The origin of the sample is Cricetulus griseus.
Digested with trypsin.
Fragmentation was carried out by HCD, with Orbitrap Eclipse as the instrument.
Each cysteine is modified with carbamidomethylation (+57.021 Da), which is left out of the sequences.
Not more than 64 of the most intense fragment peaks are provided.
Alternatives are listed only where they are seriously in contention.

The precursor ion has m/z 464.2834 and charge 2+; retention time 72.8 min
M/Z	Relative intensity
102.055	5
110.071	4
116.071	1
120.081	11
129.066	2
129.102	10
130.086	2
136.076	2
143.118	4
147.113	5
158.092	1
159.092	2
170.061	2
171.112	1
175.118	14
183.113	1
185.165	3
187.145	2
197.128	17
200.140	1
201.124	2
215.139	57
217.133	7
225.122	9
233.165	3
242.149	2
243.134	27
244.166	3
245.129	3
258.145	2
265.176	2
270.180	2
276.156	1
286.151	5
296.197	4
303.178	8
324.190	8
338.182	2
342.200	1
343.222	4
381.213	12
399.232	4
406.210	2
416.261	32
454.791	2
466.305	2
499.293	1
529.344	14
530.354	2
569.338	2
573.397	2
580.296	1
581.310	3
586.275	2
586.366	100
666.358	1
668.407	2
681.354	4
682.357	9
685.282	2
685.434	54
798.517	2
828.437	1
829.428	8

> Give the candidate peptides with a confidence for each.
* ELVGLLQR (confidence 99%)

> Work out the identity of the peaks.
y5 at 586.37; a2 at 215.14; y6 at 685.43; y3 at 416.26; b2 at 243.13; y1 at 175.12; y4 at 529.34; b4-H2O at 381.21; b2-H2O at 225.12; b3-H2O at 324.19; y2 at 303.18; y2-NH3 at 286.15; a1 at 102.06; y6 2+ at 343.22; int GL-CO at 143.12; int LVG at 270.18; y5-NH3 at 569.34; int LQ at 242.15; y6-NH3 at 668.41; y4 2+ at 265.18; y7 at 798.52; y1-NH3 at 158.09; b3 at 342.20; int GL at 171.11

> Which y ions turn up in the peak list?
y1, y2, y3, y4, y5, y6 and y7.

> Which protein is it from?
Phospholysine phosphohistidine inorganic pyrophosphate phosphatase (Lhpp, A0A8C2MTG4), residues 63 to 70.